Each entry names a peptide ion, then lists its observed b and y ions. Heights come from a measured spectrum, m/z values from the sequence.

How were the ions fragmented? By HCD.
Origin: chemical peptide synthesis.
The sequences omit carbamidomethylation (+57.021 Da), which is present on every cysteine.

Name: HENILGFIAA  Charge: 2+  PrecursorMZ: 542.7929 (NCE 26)
161.092  33 <y2> / 274.176  4 <y3> / 332.674  4 <b6^2> / 406.208  26 <b7^2> / 462.751  13 <b8^2>
494.236  4 <b4> / 607.320  10 <b5> / 664.341  39 <b6> / 811.410  100 <b7> / 924.494  51 <b8>
995.531  2 <b9>

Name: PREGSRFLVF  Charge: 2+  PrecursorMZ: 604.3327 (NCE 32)
166.086  83 <y1> / 254.161  33 <b2> / 265.155  32 <y2> / 342.183  41 <b6^2> / 415.717  21 <b7^2>
472.259  70 <b8^2> / 521.793  78 <b9^2> / 555.806  38 <y9^2> / 825.462  45 <y7> / 954.504  100 <y8>

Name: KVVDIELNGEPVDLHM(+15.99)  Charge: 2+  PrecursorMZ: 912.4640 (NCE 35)
166.053  21 <y1> / 228.171  16 <b2> / 303.112  100 <y2> / 327.239  29 <b3> / 416.196  39 <y3>
442.266  37 <b4> / 531.223  22 <y4> / 555.350  23 <b5> / 630.292  3 <y5> / 635.293  2 <y11^2>
684.393  17 <b6> / 727.344  53 <y6> / 797.477  16 <b7> / 848.417  7 <y15^2> / 856.387  2 <y7>
911.520  5 <b8> / 913.408  14 <y8> / 968.541  3 <b9> / 1027.451  9 <y9> / 1097.584  19 <b10>
1140.535  6 <y10> / 1269.578  6 <y11> / 1408.732  2 <b13>

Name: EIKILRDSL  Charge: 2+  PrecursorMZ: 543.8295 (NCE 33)
132.102  3 <y1> / 219.134  3 <y2> / 243.134  4 <b2> / 371.229  2 <b3> / 422.766  40 <y7^2>
434.766  1 <b7^2> / 478.282  18 <b8^2> / 479.308  7 <y8^2> / 484.313  7 <b4> / 490.262  24 <y4>
603.346  95 <y5> / 716.430  100 <y6> / 844.525  61 <y7> / 955.557  2 <b8>